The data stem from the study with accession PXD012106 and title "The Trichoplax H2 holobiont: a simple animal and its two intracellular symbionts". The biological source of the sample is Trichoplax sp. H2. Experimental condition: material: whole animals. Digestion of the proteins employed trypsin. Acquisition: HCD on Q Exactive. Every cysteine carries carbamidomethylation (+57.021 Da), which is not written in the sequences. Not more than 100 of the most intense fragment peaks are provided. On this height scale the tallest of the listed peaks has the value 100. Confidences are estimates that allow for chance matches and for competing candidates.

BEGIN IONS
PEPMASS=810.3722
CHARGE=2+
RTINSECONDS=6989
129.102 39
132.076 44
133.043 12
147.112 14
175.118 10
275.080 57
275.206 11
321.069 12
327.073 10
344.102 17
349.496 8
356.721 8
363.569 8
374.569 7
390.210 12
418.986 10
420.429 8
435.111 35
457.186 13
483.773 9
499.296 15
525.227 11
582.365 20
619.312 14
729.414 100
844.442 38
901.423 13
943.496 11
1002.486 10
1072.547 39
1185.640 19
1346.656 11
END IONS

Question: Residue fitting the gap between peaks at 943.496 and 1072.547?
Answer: The separation is 129.051, consistent with glutamate (E) at residue mass 129.043.

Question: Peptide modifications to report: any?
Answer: No, none to report.

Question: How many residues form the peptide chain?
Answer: 13 residues.

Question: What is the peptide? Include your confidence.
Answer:
  NCCLEVDPDEIKK (prob. 99%)

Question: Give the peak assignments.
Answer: 147.112 = y1+, 275.206 = y2+, 729.414 = y6+, 844.442 = y7+, 943.496 = y8+, 1072.547 = y9+, 1185.640 = y10+, 275.080 = b2+, 435.111 = b3+, 129.102 = y1-H2O+, 321.069 = int CC, 133.043 = imm(C(cam))

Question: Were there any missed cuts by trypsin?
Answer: 1, on the C-terminal side of K12.

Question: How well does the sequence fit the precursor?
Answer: Calc. m/z 810.3738, error -2.0 ppm.

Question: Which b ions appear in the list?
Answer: b2 and b3.